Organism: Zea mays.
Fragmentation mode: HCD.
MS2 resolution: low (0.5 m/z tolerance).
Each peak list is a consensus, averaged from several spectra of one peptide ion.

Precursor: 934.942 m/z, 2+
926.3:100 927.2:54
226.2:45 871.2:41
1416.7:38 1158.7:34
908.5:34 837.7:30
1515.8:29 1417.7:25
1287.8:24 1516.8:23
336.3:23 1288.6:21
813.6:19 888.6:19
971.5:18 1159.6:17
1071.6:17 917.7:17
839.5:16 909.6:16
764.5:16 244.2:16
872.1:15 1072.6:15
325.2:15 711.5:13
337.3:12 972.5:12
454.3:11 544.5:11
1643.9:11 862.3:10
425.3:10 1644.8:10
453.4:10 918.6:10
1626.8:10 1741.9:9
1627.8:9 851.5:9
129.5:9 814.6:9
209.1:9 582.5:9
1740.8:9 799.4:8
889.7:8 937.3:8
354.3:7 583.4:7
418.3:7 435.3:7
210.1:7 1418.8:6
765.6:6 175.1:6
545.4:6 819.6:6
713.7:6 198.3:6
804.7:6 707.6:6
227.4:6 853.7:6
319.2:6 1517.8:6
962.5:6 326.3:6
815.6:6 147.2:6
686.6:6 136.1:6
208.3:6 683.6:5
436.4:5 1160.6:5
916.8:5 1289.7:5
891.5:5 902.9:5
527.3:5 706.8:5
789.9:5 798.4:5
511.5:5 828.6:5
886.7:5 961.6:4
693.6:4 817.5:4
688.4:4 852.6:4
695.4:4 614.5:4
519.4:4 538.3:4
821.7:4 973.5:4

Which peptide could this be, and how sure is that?
  KPQVEESYGSGYGSRPQ [firm, 99%]

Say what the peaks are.
p-H2O^2 926.3; b2 226.2; y16^2 871.2; y13 1416.7; y11 1158.7; y9 908.5; y14 1515.8; y13 iso1 1417.7; y12 1287.8; y14 iso1 1516.8; b3-H2O 336.3; y12 iso1 1288.6; b15^2 or y15-H2O^2 813.6; y11 iso1 1159.6; y10 1071.6; y9 iso1 909.6; y7 764.5; y2 244.2; b6 711.5; y5 or b10-H2O^2 544.5; y15 1643.9; b16^2 or y16-H2O^2 862.3; a4 425.3; y15 iso1 1644.8; b4 453.4; y15-NH3 1626.8; y16 iso1 1741.9; y15-NH3 iso1 1627.8; y8 851.5; b2-NH3 209.1; b5 582.5; y16 1740.8; b3 354.3; b4-H2O 435.3; y7 iso1 765.6; a2 198.3; y6 707.6; y1 147.2; imm Y 136.1; b2-H2O 208.3; y9-NH3 891.5; b7 798.4; b8 961.6; y8 iso1 852.6